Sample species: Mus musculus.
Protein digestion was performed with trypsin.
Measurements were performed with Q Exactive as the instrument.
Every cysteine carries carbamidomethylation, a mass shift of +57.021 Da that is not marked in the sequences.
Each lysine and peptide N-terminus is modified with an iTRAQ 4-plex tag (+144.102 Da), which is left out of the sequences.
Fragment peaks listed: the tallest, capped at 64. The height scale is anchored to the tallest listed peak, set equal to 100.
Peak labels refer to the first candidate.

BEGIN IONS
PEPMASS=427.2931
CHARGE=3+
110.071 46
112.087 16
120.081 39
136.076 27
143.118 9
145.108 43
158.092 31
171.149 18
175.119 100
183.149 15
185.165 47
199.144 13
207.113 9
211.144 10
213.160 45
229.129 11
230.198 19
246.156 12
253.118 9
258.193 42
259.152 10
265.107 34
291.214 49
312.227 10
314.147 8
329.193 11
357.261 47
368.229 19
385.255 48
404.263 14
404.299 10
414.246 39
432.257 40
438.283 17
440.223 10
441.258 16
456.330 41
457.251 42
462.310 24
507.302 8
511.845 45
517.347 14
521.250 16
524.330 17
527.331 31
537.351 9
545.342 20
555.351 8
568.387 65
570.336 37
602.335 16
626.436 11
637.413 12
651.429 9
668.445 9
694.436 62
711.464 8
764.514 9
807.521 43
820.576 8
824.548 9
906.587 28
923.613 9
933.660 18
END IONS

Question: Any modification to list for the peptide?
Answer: No, nothing to report.

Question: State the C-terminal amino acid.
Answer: It is arginine (R).

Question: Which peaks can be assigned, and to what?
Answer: 175.119: y1 +R; 385.255: y3 +PI; 711.464: y6 +GIR; 824.548: y7 +L; 923.613: y8 +V; 462.310: y8^2; 511.845: y9^2 +V; 258.193: b1 +L; 357.261: b2 +V; 456.330: b3 +V; 626.436: b5 +LG; 158.092: y1-17; 368.229: y3-17; 524.330: y4-17; 637.413: y5-17; 694.436: y6-17; 807.521: y7-17; 404.263: y7-17^2; 906.587: y8-17; 230.198: a1; 312.227: int VVL; 112.087: imm. R-17; 145.108: whole tag

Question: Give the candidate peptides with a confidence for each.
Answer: LVVLGIRPIR
Chance of being right: 99%

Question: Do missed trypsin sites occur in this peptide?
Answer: It has none.